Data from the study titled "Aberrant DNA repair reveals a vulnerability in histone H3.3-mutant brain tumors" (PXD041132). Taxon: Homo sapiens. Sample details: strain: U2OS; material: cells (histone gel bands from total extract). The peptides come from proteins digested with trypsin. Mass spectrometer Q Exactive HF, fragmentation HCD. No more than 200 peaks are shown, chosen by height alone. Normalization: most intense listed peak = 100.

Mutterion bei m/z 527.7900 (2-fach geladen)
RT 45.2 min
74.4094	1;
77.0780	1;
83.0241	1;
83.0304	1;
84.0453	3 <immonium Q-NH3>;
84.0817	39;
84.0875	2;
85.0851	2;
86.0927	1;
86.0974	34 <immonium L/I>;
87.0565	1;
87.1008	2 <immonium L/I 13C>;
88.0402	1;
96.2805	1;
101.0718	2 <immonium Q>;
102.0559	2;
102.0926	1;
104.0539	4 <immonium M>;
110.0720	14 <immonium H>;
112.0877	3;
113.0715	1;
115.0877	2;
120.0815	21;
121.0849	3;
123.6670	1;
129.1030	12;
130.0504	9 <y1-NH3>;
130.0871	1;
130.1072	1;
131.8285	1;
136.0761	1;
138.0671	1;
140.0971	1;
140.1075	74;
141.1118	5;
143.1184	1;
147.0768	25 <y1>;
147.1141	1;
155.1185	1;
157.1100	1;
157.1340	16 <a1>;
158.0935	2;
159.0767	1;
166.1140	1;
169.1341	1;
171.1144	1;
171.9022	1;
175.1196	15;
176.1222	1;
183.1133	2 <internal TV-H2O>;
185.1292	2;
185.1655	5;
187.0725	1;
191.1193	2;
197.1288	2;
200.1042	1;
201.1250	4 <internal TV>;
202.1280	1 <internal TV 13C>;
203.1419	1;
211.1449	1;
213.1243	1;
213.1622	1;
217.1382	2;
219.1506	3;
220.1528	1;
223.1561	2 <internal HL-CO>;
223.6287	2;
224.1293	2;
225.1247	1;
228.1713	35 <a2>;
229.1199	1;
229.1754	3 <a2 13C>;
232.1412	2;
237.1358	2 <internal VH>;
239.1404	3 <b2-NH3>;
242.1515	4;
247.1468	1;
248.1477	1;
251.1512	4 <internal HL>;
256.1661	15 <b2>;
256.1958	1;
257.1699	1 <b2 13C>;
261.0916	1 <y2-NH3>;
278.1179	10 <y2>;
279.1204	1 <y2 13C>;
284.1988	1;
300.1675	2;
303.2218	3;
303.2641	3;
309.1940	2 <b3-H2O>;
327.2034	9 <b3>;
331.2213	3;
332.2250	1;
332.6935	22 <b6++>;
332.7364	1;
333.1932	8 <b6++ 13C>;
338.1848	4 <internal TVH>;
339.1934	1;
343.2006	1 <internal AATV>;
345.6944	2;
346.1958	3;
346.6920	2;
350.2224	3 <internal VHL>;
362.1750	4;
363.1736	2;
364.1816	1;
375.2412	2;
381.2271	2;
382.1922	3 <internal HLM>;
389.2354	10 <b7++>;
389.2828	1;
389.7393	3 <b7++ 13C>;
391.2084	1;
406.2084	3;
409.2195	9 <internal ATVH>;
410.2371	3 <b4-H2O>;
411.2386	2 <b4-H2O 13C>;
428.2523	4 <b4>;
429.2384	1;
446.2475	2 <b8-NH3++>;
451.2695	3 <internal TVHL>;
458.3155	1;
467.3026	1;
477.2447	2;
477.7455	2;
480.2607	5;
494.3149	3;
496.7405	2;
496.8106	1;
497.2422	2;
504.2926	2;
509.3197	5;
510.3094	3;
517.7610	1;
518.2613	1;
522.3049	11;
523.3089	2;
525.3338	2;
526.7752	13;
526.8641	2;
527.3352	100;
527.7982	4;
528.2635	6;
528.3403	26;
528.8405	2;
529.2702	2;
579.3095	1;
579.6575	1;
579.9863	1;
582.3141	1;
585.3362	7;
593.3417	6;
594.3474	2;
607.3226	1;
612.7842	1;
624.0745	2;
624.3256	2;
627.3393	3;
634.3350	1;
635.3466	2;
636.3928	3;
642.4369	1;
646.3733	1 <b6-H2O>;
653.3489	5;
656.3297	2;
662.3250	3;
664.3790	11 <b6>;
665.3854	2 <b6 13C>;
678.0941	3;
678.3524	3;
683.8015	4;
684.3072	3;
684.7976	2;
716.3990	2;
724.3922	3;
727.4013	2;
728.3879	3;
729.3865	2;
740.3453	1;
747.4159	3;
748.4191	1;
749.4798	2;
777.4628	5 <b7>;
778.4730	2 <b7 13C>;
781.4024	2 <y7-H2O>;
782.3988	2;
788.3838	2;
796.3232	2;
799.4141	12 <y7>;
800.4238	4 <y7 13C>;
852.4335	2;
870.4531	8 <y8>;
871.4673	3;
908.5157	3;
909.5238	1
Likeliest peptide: K[+56.0262]AATVHLMQ
Estimated confidence: strong, 85%
Lower-ranked matches: [+56.0262]-KAATVHLMQ (very weak, 5%)
Monoisotopic mass: 1053.5641 Da; Precursor error: +1.3 ppm; Explained intensity: 36%; Stretches of unproven order: V5-H6